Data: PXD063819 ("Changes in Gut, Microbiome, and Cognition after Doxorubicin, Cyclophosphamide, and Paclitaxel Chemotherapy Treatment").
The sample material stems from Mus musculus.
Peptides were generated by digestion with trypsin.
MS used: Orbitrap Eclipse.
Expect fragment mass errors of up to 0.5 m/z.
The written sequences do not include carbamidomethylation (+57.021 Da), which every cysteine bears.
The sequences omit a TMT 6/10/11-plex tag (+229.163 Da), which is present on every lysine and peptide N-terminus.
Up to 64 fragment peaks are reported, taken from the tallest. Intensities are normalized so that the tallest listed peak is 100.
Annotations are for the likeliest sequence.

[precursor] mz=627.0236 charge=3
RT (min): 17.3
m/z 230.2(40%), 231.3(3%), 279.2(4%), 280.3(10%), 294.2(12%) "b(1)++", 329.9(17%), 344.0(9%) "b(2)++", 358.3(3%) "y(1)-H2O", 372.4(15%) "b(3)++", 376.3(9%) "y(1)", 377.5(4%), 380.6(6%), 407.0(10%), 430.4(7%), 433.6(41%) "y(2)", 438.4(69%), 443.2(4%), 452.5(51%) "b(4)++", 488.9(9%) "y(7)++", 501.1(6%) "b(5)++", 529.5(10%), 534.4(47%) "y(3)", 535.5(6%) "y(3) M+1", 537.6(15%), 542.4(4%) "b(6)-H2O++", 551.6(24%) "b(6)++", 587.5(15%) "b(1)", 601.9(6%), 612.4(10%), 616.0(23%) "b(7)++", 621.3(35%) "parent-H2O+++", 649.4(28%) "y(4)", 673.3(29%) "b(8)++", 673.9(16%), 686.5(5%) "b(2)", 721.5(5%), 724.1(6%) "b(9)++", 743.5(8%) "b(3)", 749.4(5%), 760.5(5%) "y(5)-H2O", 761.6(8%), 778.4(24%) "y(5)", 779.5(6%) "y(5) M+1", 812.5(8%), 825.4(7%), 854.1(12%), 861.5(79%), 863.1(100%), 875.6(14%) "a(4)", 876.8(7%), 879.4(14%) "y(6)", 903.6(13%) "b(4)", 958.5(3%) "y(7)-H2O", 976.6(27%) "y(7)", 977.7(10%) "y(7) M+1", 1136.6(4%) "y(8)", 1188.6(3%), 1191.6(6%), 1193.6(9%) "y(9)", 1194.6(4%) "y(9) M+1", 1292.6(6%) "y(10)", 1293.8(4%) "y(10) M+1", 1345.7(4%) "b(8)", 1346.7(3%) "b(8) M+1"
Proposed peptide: KVGCPTEDTGK, 99%
Mods: only the fixed ones
Theoretical neutral mass: 1878.0489 Da
Error: +0.0 ppm
Explained intensity: 53%
Bonds covered: 10 of 10
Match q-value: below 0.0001
Source protein: Bile salt-activated lipase (Cel, Q64285)
Location: 263-273
Residues the ladder does not order: none